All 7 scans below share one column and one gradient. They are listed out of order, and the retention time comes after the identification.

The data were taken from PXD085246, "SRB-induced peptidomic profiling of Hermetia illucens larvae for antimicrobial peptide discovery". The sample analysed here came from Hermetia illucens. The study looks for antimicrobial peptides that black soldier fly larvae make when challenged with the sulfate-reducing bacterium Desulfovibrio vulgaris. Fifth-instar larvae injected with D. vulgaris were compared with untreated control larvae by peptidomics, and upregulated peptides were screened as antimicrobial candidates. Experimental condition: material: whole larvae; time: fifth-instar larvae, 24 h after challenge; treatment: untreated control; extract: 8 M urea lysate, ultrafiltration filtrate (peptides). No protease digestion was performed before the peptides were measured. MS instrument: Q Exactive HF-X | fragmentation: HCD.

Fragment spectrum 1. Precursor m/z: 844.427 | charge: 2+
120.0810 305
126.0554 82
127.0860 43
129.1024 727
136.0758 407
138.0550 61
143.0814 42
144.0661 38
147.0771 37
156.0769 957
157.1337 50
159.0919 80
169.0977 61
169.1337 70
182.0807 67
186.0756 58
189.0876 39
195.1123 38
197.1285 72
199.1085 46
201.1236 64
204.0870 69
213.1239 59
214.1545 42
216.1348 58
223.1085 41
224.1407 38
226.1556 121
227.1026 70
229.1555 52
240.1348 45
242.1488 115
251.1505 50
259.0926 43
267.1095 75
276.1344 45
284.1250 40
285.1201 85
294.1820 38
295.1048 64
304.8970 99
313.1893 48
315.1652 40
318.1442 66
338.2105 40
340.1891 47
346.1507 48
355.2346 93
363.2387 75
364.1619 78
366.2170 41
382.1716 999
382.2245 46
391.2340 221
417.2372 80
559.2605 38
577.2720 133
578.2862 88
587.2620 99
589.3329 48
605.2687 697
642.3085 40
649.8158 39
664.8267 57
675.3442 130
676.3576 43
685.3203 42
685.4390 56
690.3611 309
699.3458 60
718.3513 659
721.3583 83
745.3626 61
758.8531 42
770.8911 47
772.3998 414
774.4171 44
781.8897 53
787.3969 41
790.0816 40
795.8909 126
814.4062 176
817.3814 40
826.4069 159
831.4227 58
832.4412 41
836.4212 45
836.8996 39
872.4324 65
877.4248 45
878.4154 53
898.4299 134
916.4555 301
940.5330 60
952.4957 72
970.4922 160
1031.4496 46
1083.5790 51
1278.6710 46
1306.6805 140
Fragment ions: y_1 +H = 156.08; y_2 +E = 285.12; y_3 +P = 382.17; y_5 +PV = 578.29; y_6 +P = 675.34; y_7 +P = 772.40; y_9 +PT = 970.49; y_10 +I = 1083.58; b_6 = 605.27; b_7 +I = 718.35; b_9 +PT = 916.46; b_13 = 1306.68; y_2-H2O = 267.11; y_3-H2O = 364.16; y_9-H2O = 952.50; b_6-H2O = 587.26; b_9-H2O = 898.43; a_6 = 577.27; a_7 = 690.36; internal PV-CO = 169.13; internal PP = 195.11; internal PV = 197.13; internal PT = 199.11; internal PE = 227.10; internal HI = 251.15; internal PPV = 294.18; internal PPPV = 391.23; internal PTPPPV = 589.33
Suggested sequence: (pyro)-QPTGTHIPTPPPVPEH, probability 99%
Elution time: 50.7 minutes

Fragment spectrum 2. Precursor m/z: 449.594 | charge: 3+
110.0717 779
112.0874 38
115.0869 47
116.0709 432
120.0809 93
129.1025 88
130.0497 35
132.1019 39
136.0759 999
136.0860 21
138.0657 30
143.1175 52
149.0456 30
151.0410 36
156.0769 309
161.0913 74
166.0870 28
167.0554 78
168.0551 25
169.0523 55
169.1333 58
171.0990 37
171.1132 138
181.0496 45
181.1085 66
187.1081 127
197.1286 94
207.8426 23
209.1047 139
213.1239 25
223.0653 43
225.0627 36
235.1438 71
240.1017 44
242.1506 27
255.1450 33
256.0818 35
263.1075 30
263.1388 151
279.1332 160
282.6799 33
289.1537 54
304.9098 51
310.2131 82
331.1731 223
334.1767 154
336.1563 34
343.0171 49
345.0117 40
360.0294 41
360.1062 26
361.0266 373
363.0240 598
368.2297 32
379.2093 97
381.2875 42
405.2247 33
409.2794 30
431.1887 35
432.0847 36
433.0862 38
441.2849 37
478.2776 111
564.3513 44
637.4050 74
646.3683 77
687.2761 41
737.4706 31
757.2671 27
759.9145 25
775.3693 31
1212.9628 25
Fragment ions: y_1 +H = 156.08; y_2 +V = 255.15; y_3 +L = 368.23; y_5 +PV = 564.35; y_5++ = 282.68; b_2 +HA = 209.10; b_4 +AV = 379.21; b_5 +V = 478.28; b_7 +PA = 646.37; y_1-H2O = 138.07; a_2 = 181.11; internal AAV = 242.15; internal PVL = 310.21; internal VPAH = 405.22; internal PVLV = 409.28; imm H = 110.07
Suggested sequence: HAAVVPAHPVLVH, probability 99%
Elution time: 27.9 minutes

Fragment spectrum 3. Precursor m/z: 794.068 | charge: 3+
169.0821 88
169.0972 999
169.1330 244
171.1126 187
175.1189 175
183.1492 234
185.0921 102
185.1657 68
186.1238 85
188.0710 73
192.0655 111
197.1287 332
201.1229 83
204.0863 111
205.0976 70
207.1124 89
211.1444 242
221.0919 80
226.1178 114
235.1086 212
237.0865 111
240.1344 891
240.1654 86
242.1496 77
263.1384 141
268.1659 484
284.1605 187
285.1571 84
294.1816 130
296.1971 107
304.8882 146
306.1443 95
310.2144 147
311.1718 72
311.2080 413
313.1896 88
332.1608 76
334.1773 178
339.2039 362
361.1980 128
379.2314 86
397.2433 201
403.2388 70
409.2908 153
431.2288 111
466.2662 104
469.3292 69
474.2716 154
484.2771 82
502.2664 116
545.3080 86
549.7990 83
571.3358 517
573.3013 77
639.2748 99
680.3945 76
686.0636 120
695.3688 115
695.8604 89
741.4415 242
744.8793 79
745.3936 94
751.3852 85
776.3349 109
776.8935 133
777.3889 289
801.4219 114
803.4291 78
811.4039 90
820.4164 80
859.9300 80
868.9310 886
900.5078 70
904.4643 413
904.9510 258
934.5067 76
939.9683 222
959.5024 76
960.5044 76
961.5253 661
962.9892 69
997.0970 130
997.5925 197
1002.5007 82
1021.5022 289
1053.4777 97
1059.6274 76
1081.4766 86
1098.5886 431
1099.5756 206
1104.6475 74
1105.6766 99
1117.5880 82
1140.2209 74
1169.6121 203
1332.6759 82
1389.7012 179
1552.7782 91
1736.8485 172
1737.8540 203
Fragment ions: y_1 +R = 175.12; y_2 +W = 361.20; y_4 +PI = 571.34; y_6 +GI = 741.44; y_8 +GY = 961.53; y_9 +H = 1098.59; y_9++ = 549.80; y_10 +A = 1169.61; y_11 +Y = 1332.68; y_12 +G = 1389.70; y_12++ = 695.37; y_13 +Y = 1552.78; y_13++ = 776.89; y_14++ +S = 820.42; y_15 +P = 1736.85; y_15++ = 868.93; y_16++ +A = 904.46; y_17++ +A = 939.97; y_18++ +Y = 1021.50; b_2 +AP = 169.10; b_3 +A = 240.13; b_4 +V = 339.20; b_5 +Y = 502.27; b_6 +A = 573.30; y_14-H2O++ = 811.40; y_15-H2O++ = 859.93; a_4 = 311.21; a_5 = 474.27; a_6 = 545.31; internal AV = 171.11; internal IP-CO = 183.15; internal PS = 185.09; internal YA-CO = 207.11; internal IP = 211.14; internal YG = 221.09; internal YA = 235.11; internal VY = 263.14; internal PAV = 268.17; internal YAA = 306.14; internal AVY = 334.18; internal PAVY = 431.23; internal PSYGYA = 639.27; y_15 isotope = 1737.85
Suggested sequence: APAVYAAPSYGYAHGYGIPIWR, probability 99%
Elution time: 66.1 minutes

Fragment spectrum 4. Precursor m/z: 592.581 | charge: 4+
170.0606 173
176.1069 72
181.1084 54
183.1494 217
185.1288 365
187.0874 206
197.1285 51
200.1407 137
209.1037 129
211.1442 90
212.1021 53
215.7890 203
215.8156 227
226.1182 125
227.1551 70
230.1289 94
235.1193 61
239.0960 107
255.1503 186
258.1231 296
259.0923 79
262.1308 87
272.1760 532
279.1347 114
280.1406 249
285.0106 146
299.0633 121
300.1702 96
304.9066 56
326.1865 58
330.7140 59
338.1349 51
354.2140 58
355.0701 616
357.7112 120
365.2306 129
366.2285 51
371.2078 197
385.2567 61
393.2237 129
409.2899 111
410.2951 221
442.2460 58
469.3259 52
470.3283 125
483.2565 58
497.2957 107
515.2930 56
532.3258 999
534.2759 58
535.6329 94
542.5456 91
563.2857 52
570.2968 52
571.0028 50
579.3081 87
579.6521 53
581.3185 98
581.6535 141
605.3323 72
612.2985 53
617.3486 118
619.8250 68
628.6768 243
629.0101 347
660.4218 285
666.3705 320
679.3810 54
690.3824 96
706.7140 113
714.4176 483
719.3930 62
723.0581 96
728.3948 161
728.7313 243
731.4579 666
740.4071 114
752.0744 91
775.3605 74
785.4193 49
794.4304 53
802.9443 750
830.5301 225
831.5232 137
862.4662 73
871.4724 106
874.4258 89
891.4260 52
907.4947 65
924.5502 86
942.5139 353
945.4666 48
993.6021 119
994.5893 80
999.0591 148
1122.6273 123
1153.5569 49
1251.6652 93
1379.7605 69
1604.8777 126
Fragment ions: y_4 = 532.33; y_5 +K = 660.42; y_5++ = 330.71; y_6 +A = 731.46; y_6++ = 366.23; y_7 +V = 830.53; y_8 +Y = 993.60; y_8++ = 497.30; y_9 +E = 1122.63; y_10 +E = 1251.67; y_11 +K = 1379.76; y_11++ = 690.38; y_13 +PQ = 1604.88; y_13++ = 802.94; y_13+++ = 535.63; y_14++ +H = 871.47; y_14+++ = 581.32; y_16++ +AA = 942.51; y_16+++ = 628.68; y_17++ +I = 999.06; y_17+++ = 666.37; y_18+++ +W = 728.39; y_19+++ +A = 752.07; b_2 +LA = 185.13; b_3 +W = 371.21; y_4-NH3 = 515.29; y_6-NH3 = 714.42; y_13-NH3++ = 794.43; y_14-H2O++ = 862.47; internal AH-CO = 181.11; internal PL-CO = 183.15; internal AK = 200.14; internal AH = 209.10; internal PL = 211.14; internal PQ = 226.12; internal AW-CO = 230.13; internal HP = 235.12; internal AW = 258.12; internal EE = 259.09; internal WI-CO = 272.18; internal AAH = 280.14; internal WI = 300.17; internal PQK = 354.21; internal IAAH = 393.22; internal AWIA = 442.25; internal PQKE = 483.26; internal PQKEE = 612.30; internal PQKEEY = 775.36; y_14+++ isotope = 581.65; y_16+++ isotope = 629.01; y_18+++ isotope = 728.73
Suggested sequence: LAWIAAHPQKEEYVAKPLRF, probability 99%
Elution time: 53.4 minutes

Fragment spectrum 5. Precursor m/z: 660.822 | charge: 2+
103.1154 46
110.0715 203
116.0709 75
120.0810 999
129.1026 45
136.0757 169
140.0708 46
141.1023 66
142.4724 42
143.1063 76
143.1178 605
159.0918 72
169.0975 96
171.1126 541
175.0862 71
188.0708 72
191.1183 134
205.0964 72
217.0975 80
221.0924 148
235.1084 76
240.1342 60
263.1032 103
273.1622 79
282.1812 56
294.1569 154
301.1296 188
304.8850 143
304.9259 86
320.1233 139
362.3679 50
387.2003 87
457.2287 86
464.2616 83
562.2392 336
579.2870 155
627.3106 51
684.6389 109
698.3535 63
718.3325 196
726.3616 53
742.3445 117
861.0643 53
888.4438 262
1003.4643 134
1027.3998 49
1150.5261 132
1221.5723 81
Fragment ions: y_1 +W = 205.10; y_4 +HYG = 562.24; y_6 +GV = 718.33; y_8 +GL = 888.44; y_9 +D = 1003.46; y_10 +F = 1150.53; y_11 +A = 1221.57; b_2 +VA = 171.11; a_2 = 143.12; internal YG = 221.09; internal FD-CO = 235.11; internal FD = 263.10; internal GVH = 294.16; internal HY = 301.13; internal FDG = 320.12; imm H = 110.07; imm F = 120.08; imm Y = 136.08; imm W = 159.09
Suggested sequence: VAFDGLGVHYGW, probability 99%
Elution time: 68.2 minutes

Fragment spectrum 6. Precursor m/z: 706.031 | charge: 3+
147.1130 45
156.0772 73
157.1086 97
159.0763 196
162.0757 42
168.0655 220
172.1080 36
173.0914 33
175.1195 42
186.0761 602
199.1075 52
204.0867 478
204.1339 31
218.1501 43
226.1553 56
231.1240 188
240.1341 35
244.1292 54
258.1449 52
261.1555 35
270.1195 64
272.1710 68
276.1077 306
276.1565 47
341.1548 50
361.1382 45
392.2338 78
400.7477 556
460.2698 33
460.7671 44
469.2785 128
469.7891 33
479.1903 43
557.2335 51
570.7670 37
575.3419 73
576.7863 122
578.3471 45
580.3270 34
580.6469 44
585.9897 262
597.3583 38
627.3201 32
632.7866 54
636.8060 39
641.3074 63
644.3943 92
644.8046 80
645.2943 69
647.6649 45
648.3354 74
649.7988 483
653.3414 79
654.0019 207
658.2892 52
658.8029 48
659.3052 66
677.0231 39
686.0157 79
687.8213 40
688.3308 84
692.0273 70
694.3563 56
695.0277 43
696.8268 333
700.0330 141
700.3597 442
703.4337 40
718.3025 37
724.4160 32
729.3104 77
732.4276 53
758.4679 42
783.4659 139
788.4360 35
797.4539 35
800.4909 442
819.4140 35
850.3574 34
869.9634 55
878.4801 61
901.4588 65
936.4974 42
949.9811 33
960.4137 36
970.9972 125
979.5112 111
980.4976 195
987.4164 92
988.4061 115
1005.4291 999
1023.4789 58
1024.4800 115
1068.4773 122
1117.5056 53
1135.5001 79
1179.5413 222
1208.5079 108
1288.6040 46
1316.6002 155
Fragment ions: y_1 +R = 175.12; y_2 +P = 272.17; y_4 +FR = 575.34; y_5 +K = 703.43; y_6 +P = 800.49; y_6++ = 400.75; y_7++ +H = 469.28; y_10++ +AGK = 597.36; y_12++ +NR = 732.43; y_14++ +YE = 878.48; y_16++ +SD = 979.51; y_16+++ = 653.34; y_17+++ +A = 677.02; b_2 +SA = 159.08; b_4 +SD = 361.14; b_11 = 1179.54; b_12 +H = 1316.60; b_12++ = 658.80; y_1-H2O = 157.11; y_6-NH3 = 783.47; y_6-NH3++ = 392.23; y_7-NH3++ = 460.77; y_13-NH3++ = 788.44; y_14-NH3++ = 869.96; y_16-NH3++ = 971.00; b_12-H2O++ = 649.80; a_12 = 1288.60; precursor-H2O+++ = 700.03; precursor-NH3+++ = 700.36; b_12++ isotope = 659.31
Suggested sequence: SASDYENRAGKHPKFRPR, probability 99%
Elution time: 9.8 minutes

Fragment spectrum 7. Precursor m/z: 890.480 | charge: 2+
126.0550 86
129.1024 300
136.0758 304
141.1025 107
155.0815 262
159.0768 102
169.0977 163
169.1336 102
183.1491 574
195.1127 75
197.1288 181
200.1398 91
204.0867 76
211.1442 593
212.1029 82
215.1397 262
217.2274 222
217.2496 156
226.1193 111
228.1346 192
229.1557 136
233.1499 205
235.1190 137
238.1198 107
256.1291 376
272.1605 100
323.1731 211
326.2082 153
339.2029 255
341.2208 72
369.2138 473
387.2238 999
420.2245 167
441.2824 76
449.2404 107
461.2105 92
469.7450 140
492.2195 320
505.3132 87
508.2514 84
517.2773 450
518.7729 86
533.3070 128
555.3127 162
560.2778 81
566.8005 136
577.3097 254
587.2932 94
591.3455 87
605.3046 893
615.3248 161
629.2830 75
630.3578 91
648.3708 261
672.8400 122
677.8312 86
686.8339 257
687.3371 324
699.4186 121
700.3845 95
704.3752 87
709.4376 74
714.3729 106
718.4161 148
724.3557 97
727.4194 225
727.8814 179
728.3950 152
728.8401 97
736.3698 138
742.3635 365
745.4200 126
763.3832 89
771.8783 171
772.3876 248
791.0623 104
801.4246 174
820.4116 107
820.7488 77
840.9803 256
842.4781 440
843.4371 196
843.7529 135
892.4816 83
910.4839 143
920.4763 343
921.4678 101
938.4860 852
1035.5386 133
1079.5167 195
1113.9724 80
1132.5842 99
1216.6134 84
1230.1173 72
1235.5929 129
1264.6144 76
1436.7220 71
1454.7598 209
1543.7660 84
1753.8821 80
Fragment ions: y_2 +IP = 229.16; y_3 +P = 326.21; y_6 +PPQ = 648.37; y_7 +P = 745.42; y_8 +P = 842.48; b_2 +HP = 235.12; b_5 +EGA = 492.22; b_6 +H = 629.28; b_7 +L = 742.36; b_9 +PV = 938.49; b_9++ = 469.75; b_10 +P = 1035.54; b_11 +P = 1132.58; b_11++ = 566.80; b_12++ +P = 615.32; b_14 +PQ = 1454.76; b_14++ = 727.88; y_2-H2O = 211.14; y_7-NH3 = 728.40; y_14-NH3++ = 700.38; b_7-H2O = 724.36; b_9-H2O = 920.48; a_7 = 714.37; internal PPQ = 323.17; internal QPI = 339.20; internal PPPQ = 420.22; internal PPPPQ = 517.28; internal PPQPI = 533.31; internal PEGAHL = 605.30; internal PPPQPI = 630.36
Suggested sequence: HPEGAHLPVPPPPQPIP, probability 99%
Elution time: 55.2 minutes